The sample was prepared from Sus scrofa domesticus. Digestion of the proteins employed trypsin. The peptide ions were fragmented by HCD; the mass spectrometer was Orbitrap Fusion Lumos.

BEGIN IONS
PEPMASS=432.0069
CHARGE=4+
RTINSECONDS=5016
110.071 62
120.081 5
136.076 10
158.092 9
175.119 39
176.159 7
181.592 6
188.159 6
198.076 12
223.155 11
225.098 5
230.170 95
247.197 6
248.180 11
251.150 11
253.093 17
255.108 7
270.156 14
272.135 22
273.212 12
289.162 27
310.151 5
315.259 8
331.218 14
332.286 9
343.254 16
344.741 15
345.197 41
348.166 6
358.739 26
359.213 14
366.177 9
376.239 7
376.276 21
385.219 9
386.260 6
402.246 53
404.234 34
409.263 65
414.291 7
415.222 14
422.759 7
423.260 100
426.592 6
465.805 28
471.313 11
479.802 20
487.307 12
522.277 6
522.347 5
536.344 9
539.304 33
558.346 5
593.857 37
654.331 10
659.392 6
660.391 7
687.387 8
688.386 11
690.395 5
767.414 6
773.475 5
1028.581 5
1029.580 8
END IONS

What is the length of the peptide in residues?
10 residues long.

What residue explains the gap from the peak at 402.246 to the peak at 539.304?
The gap amounts to 137.058; the matching residue is histidine (H) at residue mass 137.059.

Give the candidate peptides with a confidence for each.
[TMT6plex]-EK[TMT6plex]EILDHLNR
Confidence in the match: secure, 99%

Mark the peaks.
H immonium (110.071); y_1-NH3 (158.092); y_1 (175.119); int. HL-CO (223.155); int. DH-CO (225.098); whole tag (230.170); int. HL (251.150); int. DH (253.093); y_4++ (270.156); y_2-NH3 (272.135); y_2 (289.162); a_1 (331.218); b_2++ (358.739); b_1 (359.213); int. LDH (366.177); y_3-NH3 (385.219); y_3 (402.246); b_3++ (423.260); b_4++ (479.802); int. K[TMT6plex]E (487.307); y_4-NH3 (522.277); b_5++ (536.344); y_4 (539.304); b_6++ (593.857); y_5 (654.331); y_6 (767.414)

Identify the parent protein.
PH domain-containing protein (A0A8D1P248), residues 670 to 679; it is shared, with other genes numbering 33.

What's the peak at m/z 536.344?
Identity of m/z 536.344: b_5++ - the first 5 residues (EKEIL), charge 2+.